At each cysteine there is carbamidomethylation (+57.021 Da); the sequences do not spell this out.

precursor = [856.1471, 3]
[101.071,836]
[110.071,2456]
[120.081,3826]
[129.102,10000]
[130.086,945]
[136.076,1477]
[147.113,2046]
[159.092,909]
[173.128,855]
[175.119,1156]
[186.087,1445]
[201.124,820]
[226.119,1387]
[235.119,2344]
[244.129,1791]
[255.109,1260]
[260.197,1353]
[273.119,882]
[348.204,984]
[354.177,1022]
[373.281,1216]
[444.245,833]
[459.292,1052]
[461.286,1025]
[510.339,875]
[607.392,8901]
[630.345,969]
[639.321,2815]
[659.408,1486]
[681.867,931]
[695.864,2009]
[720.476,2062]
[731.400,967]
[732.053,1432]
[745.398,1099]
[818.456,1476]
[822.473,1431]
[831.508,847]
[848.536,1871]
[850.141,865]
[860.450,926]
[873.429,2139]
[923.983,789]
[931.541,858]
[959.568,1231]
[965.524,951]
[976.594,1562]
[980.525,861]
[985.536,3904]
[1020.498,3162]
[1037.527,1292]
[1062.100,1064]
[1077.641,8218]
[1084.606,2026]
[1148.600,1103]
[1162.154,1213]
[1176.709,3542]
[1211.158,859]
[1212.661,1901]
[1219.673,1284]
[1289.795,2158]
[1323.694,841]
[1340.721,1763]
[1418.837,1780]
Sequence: KDSLSVNEFKELVTQQLPHLLK
How sure: 99%
Modifications: none | Precursor mass error: +1.1 ppm | Bonds covered: 18 of 21 | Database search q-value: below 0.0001 | Order taken from the database: S3-L4, S5-V6, N7-E8
Matched peaks:
101.071: Imm-Q
110.071: Imm-H
120.081: Imm-F
129.102: y1-H2O
130.086: y1-NH3
147.113: y1
173.128: int SL-CO
201.124: int SL
226.119: b2-H2O
235.119: int PH
244.129: b2
260.197: y2
348.204: int LPH
373.281: y3
444.245: b4
461.286: int LPHL
510.339: y4
607.392: y5
630.345: b6
639.321: b11(2+)
695.864: b12(2+)
720.476: y6
745.398: b13(2+)
831.508: y7-NH3
848.536: y7
850.141: parent-H2O(3+)
873.429: b8
923.983: b16(2+)
959.568: y8-NH3
976.594: y8
980.525: b17(2+)
1020.498: b9
1062.100: y18(2+)
1077.641: y9
1148.600: b10
1162.154: y20(2+)
1176.709: y10
1211.158: y21-NH3(2+)
1219.673: y21(2+)
1289.795: y11
1418.837: y12

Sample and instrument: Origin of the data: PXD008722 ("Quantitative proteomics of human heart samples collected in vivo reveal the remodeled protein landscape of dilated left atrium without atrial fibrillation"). Taxonomy: Homo sapiens. Sample conditions: material: right atrium biopsy; clinical group: mitral valve regurgitation; fraction: 5. The peptides come from proteins digested with trypsin. Recorded with HCD fragmentation (instrument: Q Exactive).